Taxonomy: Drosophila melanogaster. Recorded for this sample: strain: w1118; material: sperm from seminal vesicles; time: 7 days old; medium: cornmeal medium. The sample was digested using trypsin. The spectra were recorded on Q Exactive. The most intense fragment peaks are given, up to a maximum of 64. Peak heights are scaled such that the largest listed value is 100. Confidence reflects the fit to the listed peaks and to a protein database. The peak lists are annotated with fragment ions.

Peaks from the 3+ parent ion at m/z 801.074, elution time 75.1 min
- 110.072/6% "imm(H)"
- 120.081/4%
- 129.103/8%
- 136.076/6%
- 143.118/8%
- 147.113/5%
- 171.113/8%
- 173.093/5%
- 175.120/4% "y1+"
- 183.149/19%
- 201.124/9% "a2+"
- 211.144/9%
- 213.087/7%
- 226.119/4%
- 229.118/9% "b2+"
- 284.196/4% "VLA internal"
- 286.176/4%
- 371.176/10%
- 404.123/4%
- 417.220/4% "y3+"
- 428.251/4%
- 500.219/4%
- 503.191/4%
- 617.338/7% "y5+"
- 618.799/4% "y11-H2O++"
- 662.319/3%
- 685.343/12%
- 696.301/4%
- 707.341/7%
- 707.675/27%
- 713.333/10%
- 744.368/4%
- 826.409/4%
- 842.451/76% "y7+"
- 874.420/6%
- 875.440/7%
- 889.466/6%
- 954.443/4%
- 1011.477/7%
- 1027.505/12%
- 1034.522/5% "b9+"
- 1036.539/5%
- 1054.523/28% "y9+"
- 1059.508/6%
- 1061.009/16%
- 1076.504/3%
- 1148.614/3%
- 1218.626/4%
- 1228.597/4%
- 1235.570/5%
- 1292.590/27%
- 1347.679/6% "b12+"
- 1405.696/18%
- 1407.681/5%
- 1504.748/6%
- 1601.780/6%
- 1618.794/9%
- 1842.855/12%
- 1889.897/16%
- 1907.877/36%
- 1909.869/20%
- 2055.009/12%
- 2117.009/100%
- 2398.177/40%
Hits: {"DLLMPVHEVLAEPDPQTVQNR": "very likely, 90%"}
Mods: none
Theoretical neutral mass: 2400.2107 Da
Explained intensity: 22%
Backbone bonds with an ion: 7 of 20
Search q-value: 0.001
Source protein: GH14707p (Dmel\CG10859, Q9VJY4)
Residues: 313-333
Organism: Drosophila melanogaster
Stretches of unproven order: D1-L2, L3-V9, L10-E12, P13-D14, P15-Q16, T17-V18, Q19-N20